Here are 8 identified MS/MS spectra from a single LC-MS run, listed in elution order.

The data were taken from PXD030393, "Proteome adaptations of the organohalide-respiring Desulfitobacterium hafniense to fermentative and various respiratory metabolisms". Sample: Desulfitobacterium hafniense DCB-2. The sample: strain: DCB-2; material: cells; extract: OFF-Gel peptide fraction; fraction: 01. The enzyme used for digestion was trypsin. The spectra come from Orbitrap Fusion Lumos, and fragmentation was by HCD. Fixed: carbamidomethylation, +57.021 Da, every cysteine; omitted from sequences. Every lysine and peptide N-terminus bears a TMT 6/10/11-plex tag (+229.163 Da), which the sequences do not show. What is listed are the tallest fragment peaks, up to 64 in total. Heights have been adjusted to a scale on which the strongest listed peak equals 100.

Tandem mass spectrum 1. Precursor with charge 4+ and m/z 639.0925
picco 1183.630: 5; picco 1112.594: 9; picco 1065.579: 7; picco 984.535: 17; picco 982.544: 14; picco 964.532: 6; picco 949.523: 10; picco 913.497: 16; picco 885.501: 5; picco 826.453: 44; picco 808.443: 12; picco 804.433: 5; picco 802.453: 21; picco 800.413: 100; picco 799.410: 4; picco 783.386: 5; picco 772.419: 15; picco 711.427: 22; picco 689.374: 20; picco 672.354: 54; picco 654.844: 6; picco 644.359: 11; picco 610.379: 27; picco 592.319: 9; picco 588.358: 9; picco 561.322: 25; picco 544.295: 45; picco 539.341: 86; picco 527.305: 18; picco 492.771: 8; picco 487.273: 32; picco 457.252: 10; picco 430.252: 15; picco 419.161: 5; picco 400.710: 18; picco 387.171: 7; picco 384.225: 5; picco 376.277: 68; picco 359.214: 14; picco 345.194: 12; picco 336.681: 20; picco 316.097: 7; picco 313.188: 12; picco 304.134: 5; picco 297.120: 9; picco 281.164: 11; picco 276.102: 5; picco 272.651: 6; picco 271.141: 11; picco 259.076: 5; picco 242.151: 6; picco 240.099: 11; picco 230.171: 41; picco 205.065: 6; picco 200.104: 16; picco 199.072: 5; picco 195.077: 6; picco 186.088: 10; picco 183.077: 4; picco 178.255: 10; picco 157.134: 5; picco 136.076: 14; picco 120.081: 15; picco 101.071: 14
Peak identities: 376.277 -> y1 | 539.341 -> y2 | 610.379 -> y3 | 711.427 -> y4 | 826.453 -> y5 | 982.544 -> y7 | 359.214 -> b1 | 430.252 -> b2 | 487.273 -> b3 | 544.295 -> b4 | 672.354 -> b5 | 800.413 -> b6 | 913.497 -> b7 | 984.535 -> b8 | 1112.594 -> b9 | 1183.630 -> b10 | 808.443 -> y5-H2O | 964.532 -> y7-H2O | 1065.579 -> y8-CH4SO | 783.386 -> b6-NH3 | 644.359 -> a5 | 772.419 -> a6 | 885.501 -> a7 | 186.088 -> int(GQ) | 200.104 -> int(AQ) | 205.065 -> int(M(+15.99)G) | 242.151 -> int(QI) | 271.141 -> int(AQA) | 276.102 -> int(QM(+15.99)) | 304.134 -> int(M(+15.99)GV) | 313.188 -> int(QIA) | 384.225 -> int(IAQA) | 419.161 -> int(M(+15.99)GVD) | 101.071 -> Q immonium | 136.076 -> Y immonium | 230.171 -> tag ion
Proposed peptides:
  EAGGQQIAQALQM(+15.99)GVDTAYK - 0.99
Chemical formula: C104[13C]8H183N27[15N]2O36S | Matched intensity: 73% | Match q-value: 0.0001 | Organism: Desulfitobacterium hafniense | Order not shown by the fragments: L11-M13, G14-V15

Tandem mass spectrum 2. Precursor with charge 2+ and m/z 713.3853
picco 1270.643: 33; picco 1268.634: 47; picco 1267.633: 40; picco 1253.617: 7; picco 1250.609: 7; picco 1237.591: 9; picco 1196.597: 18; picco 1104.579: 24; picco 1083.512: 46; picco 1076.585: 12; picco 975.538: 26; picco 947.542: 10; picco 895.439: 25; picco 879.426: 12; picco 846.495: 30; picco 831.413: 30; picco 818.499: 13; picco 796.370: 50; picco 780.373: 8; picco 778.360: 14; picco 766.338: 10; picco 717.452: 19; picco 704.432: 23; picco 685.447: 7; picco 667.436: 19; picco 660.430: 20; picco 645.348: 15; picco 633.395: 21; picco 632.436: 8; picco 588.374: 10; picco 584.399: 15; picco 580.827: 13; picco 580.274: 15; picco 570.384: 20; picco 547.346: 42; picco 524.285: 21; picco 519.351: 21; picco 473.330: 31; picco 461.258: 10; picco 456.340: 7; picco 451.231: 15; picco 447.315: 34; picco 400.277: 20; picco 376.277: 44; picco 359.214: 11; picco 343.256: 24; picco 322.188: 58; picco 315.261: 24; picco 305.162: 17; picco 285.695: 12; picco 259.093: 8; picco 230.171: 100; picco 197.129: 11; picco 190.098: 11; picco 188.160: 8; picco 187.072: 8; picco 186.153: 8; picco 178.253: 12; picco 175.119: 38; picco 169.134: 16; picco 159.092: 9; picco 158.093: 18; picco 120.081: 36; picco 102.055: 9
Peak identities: 175.119 -> y1 | 322.188 -> y2 | 451.231 -> y3 | 580.274 -> y4 | 766.338 -> y6 | 879.426 -> y7 | 1083.512 -> y9 | 343.256 -> b1 | 400.277 -> b2 | 547.346 -> b3 | 660.430 -> b4 | 717.452 -> b5 | 846.495 -> b6 | 975.538 -> b7 | 1104.579 -> b8 | 158.093 -> y1-NH3 | 305.162 -> y2-NH3 | 315.261 -> a1 | 519.351 -> a3 | 632.436 -> a4 | 818.499 -> a6 | 947.542 -> a7 | 1076.585 -> a8 | 102.055 -> E immonium | 120.081 -> F immonium | 230.171 -> tag ion
Proposed peptides:
  LGFIGEEEFR - 0.99
Chemical formula: C63[13C]4H101N14[15N]O19 | Matched intensity: 49% | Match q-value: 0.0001 | Organism: Desulfitobacterium hafniense | Order not shown by the fragments: none

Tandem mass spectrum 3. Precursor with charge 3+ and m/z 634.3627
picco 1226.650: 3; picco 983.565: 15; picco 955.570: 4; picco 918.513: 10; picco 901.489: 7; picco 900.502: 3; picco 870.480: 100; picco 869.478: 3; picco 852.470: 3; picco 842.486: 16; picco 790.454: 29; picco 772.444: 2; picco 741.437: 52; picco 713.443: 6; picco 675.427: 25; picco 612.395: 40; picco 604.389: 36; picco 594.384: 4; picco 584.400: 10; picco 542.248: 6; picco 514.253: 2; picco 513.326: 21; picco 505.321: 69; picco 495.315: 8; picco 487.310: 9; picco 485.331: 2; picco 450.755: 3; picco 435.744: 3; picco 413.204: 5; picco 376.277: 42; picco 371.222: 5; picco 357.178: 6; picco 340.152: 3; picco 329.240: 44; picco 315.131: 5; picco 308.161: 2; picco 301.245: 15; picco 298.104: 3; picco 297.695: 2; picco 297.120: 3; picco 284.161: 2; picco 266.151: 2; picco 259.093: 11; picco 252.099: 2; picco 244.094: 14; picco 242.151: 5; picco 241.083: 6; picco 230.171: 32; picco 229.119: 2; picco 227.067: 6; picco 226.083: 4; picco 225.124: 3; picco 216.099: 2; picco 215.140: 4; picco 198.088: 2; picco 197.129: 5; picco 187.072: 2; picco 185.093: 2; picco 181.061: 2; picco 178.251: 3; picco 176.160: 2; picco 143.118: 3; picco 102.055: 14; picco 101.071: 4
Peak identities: 376.277 -> y1 | 505.321 -> y2 | 604.389 -> y3 | 675.427 -> y4 | 790.454 -> y5 | 918.513 -> y6 | 329.240 -> b1 | 513.326 -> b3 | 612.395 -> b4 | 741.437 -> b5 | 870.480 -> b6 | 983.565 -> b7 | 1226.650 -> b9 | 487.310 -> y2-H2O | 772.444 -> y5-H2O | 900.502 -> y6-H2O | 901.489 -> y6-NH3 | 450.755 -> y6-H2O++ | 495.315 -> b3-H2O | 594.384 -> b4-H2O | 852.470 -> b6-H2O | 301.245 -> a1 | 485.331 -> a3 | 584.400 -> a4 | 713.443 -> a5 | 842.486 -> a6 | 955.570 -> a7 | 185.093 -> int(PS) | 187.072 -> int(DA) | 216.099 -> int(QD-CO) | 229.119 -> int(VE) | 241.083 -> int(EE-H2O) | 242.151 -> int(IQ) | 244.094 -> int(QD) | 259.093 -> int(EE) | 266.151 -> int(PSV-H2O) | 284.161 -> int(PSV) | 315.131 -> int(QDA) | 357.178 -> int(IQD) | 413.204 -> int(PSVE) | 542.248 -> int(PSVEE) | 101.071 -> Q immonium | 102.055 -> E immonium | 230.171 -> tag ion
Proposed peptides:
  VPSVEEIQDAVEK - 0.99
Chemical formula: C78[13C]8H143N17[15N]2O28 | Matched intensity: 92% | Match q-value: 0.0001 | Organism: Desulfitobacterium hafniense | Order not shown by the fragments: P2-S3

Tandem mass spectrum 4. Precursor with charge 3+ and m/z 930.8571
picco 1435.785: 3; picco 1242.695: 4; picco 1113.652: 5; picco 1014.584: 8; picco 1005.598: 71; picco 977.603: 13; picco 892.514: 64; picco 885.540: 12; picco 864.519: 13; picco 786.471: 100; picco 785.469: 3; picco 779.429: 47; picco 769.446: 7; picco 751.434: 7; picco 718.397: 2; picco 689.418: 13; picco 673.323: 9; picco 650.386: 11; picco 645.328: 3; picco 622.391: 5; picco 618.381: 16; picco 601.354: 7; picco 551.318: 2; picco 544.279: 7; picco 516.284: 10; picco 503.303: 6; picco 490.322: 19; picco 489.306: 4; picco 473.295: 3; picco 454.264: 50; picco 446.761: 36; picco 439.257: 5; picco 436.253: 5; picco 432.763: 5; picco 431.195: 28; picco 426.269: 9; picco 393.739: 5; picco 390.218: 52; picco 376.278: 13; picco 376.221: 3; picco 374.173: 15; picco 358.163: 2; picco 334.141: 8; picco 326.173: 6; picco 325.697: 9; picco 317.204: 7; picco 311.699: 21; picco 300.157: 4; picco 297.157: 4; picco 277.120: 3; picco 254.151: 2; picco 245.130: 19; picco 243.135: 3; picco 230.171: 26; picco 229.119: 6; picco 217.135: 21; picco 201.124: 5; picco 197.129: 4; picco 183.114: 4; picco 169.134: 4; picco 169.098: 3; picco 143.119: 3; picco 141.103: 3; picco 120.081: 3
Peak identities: 376.278 -> y1 | 490.322 -> y2 | 618.381 -> y3 | 689.418 -> y4 | 786.471 -> y5 | 393.739 -> y5++ | 885.540 -> y6 | 1014.584 -> y7 | 1113.652 -> y8 | 1242.695 -> y9 | 317.204 -> b1 | 454.264 -> b2 | 551.318 -> b3 | 650.386 -> b4 | 325.697 -> b4++ | 779.429 -> b5 | 390.218 -> b5++ | 892.514 -> b6 | 446.761 -> b6++ | 1005.598 -> b7 | 503.303 -> b7++ | 1435.785 -> b11 | 718.397 -> b11++ | 473.295 -> y2-NH3 | 601.354 -> y3-NH3 | 769.446 -> y5-NH3 | 436.253 -> b2-H2O | 426.269 -> a2 | 622.391 -> a4 | 751.434 -> a5 | 864.519 -> a6 | 977.603 -> a7 | 141.103 -> int(PA-CO) | 169.098 -> int(PA) | 169.134 -> int(PV-CO) | 197.129 -> int(PV) | 201.124 -> int(VE-CO) | 217.135 -> int(PF-CO) | 229.119 -> int(VE) | 243.135 -> int(EL) | 245.130 -> int(PF) | 277.120 -> int(FE) | 297.157 -> int(PAQ) | 300.157 -> int(EGI) | 326.173 -> int(PVE) | 334.141 -> int(FEG) | 358.163 -> int(EVE) | 374.173 -> int(PFE) | 431.195 -> int(PFEG) | 439.257 -> int(PVEL) | 544.279 -> int(PFEGI) | 673.323 -> int(PFEGIE) | 120.081 -> F immonium | 230.171 -> tag ion
Proposed peptides:
  SHPVELIPFEGIEVEVPAQNK - 0.99
Chemical formula: C122[13C]8H206N28[15N]2O37 | Matched intensity: 93% | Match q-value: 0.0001 | Organism: Desulfitobacterium hafniense | Order not shown by the fragments: P8-G11

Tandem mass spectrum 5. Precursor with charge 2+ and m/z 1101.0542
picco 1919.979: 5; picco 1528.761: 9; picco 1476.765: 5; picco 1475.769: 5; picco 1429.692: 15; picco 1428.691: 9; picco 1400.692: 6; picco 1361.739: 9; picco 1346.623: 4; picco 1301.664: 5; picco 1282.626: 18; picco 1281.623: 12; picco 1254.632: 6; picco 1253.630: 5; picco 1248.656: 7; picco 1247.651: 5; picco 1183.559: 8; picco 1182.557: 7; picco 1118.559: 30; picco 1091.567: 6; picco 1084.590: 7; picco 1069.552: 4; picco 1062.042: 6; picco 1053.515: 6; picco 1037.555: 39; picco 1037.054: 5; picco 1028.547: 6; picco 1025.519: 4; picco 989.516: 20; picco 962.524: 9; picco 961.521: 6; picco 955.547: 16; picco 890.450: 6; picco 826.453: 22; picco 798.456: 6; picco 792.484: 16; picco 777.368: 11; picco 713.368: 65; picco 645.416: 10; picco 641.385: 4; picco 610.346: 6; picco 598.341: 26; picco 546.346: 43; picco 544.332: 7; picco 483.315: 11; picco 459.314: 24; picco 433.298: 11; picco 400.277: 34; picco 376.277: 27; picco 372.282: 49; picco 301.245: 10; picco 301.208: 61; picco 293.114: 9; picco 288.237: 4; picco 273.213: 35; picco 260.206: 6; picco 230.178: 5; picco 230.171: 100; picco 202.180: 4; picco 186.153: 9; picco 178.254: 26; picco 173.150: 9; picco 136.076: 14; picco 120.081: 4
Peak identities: 376.277 -> y1 | 610.346 -> y3 | 301.208 -> b1 | 400.277 -> b2 | 777.368 -> b5 | 890.450 -> b6 | 1053.515 -> b7 | 1182.557 -> b8 | 459.314 -> y2-CH4SO | 546.346 -> y3-CH4SO | 645.416 -> y4-CH4SO | 792.484 -> y5-CH4SO | 955.547 -> y6-CH4SO | 1084.590 -> y7-CH4SO | 1247.651 -> y8-CH4SO | 1475.769 -> y10-CH4SO | 483.315 -> b3-CH4SO | 598.341 -> b4-CH4SO | 713.368 -> b5-CH4SO | 826.453 -> b6-CH4SO | 989.516 -> b7-CH4SO | 1118.559 -> b8-CH4SO | 1281.623 -> b9-CH4SO | 1428.691 -> b10-CH4SO | 273.213 -> a1 | 372.282 -> a2 | 1025.519 -> a7 | 120.081 -> F immonium | 136.076 -> Y immonium | 230.171 -> tag ion | 1183.559 -> b8 isotope | 1248.656 -> y8-CH4SO isotope | 1282.626 -> b9-CH4SO isotope | 1429.692 -> b10-CH4SO isotope | 1476.765 -> y10-CH4SO isotope
Proposed peptides:
  AVM(+15.99)DDLYEYFVSM(+15.99)K - 0.99
Chemical formula: C94[13C]8H155N17[15N]2O30S2 | Matched intensity: 75% | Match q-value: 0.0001 | Organism: Desulfitobacterium hafniense | Order not shown by the fragments: M3-D5, Y9-V11, S12-M13

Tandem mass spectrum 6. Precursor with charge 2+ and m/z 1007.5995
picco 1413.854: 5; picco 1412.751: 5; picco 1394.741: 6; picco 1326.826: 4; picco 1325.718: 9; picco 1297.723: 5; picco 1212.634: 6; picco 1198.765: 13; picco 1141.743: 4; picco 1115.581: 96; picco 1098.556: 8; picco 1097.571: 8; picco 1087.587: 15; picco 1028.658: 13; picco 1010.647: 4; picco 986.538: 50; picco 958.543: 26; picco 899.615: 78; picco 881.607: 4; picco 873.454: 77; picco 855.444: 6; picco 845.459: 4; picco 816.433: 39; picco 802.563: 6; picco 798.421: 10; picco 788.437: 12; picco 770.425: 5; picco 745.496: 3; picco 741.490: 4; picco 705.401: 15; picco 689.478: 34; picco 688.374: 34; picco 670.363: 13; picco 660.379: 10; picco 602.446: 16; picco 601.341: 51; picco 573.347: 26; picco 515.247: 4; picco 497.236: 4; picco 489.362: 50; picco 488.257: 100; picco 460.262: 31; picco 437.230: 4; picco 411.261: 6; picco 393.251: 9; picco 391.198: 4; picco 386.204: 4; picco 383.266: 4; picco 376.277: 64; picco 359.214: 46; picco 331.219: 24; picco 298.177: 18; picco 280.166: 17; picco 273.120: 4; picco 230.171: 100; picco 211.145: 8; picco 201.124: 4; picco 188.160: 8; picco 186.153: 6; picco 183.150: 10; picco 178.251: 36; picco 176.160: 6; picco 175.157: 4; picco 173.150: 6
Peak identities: 376.277 -> y1 | 489.362 -> y2 | 602.446 -> y3 | 689.478 -> y4 | 802.563 -> y5 | 899.615 -> y6 | 1028.658 -> y7 | 1141.743 -> y8 | 1198.765 -> y9 | 1326.826 -> y10 | 1413.854 -> y11 | 359.214 -> b1 | 488.257 -> b2 | 601.341 -> b3 | 688.374 -> b4 | 816.433 -> b5 | 873.454 -> b6 | 986.538 -> b7 | 1115.581 -> b8 | 1212.634 -> b9 | 1325.718 -> b10 | 1412.751 -> b11 | 881.607 -> y6-H2O | 1010.647 -> y7-H2O | 670.363 -> b4-H2O | 798.421 -> b5-H2O | 855.444 -> b6-H2O | 1097.571 -> b8-H2O | 1098.556 -> b8-NH3 | 1394.741 -> b11-H2O | 331.219 -> a1 | 460.262 -> a2 | 573.347 -> a3 | 660.379 -> a4 | 788.437 -> a5 | 845.459 -> a6 | 958.543 -> a7 | 1087.587 -> a8 | 1297.723 -> a10 | 183.150 -> int(PL-CO) | 201.124 -> int(LS) | 211.145 -> int(PL) | 273.120 -> int(SQG) | 280.166 -> int(PLS-H2O) | 298.177 -> int(PLS) | 386.204 -> int(LSQG) | 411.261 -> int(PLSI) | 230.171 -> tag ion
Proposed peptides:
  EELSQGLEPLSILK - 0.99
Chemical formula: C85[13C]8H158N18[15N]2O28 | Matched intensity: 91% | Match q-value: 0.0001 | Organism: Desulfitobacterium hafniense | Order not shown by the fragments: none

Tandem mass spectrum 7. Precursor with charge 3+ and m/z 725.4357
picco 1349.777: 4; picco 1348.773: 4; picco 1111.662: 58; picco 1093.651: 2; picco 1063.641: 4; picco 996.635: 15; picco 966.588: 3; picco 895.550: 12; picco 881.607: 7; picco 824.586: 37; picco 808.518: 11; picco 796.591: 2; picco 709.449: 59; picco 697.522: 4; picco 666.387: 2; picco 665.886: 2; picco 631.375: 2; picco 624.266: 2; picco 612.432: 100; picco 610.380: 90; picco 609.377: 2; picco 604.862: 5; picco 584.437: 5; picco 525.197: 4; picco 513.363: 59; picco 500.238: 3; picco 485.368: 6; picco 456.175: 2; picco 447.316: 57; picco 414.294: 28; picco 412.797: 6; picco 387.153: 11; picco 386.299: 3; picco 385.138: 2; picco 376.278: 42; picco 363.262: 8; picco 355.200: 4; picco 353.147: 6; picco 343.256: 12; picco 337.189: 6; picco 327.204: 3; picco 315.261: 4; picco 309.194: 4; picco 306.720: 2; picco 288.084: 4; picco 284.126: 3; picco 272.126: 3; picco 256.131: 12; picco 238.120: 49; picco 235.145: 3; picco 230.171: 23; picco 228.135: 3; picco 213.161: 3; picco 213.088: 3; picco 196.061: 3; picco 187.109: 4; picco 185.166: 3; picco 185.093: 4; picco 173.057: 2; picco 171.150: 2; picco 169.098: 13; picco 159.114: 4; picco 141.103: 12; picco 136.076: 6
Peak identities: 376.278 -> y1 | 447.316 -> y2 | 610.380 -> y3 | 709.449 -> y4 | 808.518 -> y5 | 895.550 -> y6 | 966.588 -> y7 | 1063.641 -> y8 | 343.256 -> b1 | 414.294 -> b2 | 513.363 -> b3 | 612.432 -> b4 | 824.586 -> b6 | 881.607 -> b7 | 996.635 -> b8 | 1111.662 -> b9 | 1093.651 -> b9-H2O | 1348.773 -> b12-H2O | 315.261 -> a1 | 386.299 -> a2 | 485.368 -> a3 | 584.437 -> a4 | 796.591 -> a6 | 141.103 -> int(PA-CO) | 159.114 -> int(SV-CO) | 169.098 -> int(PA) | 173.057 -> int(GD) | 185.093 -> int(DP-CO) | 185.166 -> int(VL-CO) | 187.109 -> int(SV) | 213.088 -> int(DP) | 213.161 -> int(VL) | 238.120 -> int(PAS-H2O) | 256.131 -> int(PAS) | 272.126 -> int(VGD) | 284.126 -> int(DPA) | 288.084 -> int(GDD) | 355.200 -> int(PASV) | 385.138 -> int(GDDP) | 387.153 -> int(VGDD) | 136.076 -> Y immonium | 230.171 -> tag ion | 1349.777 -> b12-H2O isotope
Proposed peptides:
  LAVVLVGDDPASVVYAK - 0.99
Chemical formula: C95[13C]8H170N20[15N]2O28 | Matched intensity: 92% | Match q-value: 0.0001 | Organism: Desulfitobacterium hafniense | Order not shown by the fragments: L5-V6

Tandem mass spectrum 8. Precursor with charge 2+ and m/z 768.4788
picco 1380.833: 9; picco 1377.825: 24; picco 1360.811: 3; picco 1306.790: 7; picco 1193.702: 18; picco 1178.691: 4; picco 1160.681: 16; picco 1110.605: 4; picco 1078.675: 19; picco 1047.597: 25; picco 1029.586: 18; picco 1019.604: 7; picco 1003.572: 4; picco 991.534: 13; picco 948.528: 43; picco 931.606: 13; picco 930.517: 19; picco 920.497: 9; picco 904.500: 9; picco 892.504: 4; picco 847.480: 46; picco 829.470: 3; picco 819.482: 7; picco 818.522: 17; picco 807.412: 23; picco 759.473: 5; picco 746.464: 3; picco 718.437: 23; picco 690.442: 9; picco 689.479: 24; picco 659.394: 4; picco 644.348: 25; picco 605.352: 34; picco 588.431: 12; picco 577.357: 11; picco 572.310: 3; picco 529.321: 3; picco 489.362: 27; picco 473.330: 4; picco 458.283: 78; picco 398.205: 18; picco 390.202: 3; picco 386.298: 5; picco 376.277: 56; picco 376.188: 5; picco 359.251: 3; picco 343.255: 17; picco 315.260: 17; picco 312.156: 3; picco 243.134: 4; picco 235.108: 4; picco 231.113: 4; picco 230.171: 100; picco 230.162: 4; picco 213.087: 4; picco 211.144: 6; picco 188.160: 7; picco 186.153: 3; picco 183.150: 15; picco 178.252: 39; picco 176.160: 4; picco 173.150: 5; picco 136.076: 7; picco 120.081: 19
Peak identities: 376.277 -> y1 | 489.362 -> y2 | 588.431 -> y3 | 689.479 -> y4 | 818.522 -> y5 | 931.606 -> y6 | 1078.675 -> y7 | 1193.702 -> y8 | 343.255 -> b1 | 458.283 -> b2 | 605.352 -> b3 | 718.437 -> b4 | 847.480 -> b5 | 948.528 -> b6 | 1047.597 -> b7 | 1160.681 -> b8 | 359.251 -> y1-NH3 | 829.470 -> b5-H2O | 930.517 -> b6-H2O | 1029.586 -> b7-H2O | 315.260 -> a1 | 577.357 -> a3 | 690.442 -> a4 | 819.482 -> a5 | 1019.604 -> a7 | 759.473 -> parent-H2O++ | 243.134 -> int(LE) | 376.188 -> int(DFL) | 390.202 -> int(FLE) | 120.081 -> F immonium | 230.171 -> tag ion
Proposed peptides:
  LDFLETVIK - 0.99
Chemical formula: C67[13C]8H124N12[15N]2O19 | Matched intensity: 71% | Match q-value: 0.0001 | Organism: Desulfitobacterium hafniense | Order not shown by the fragments: none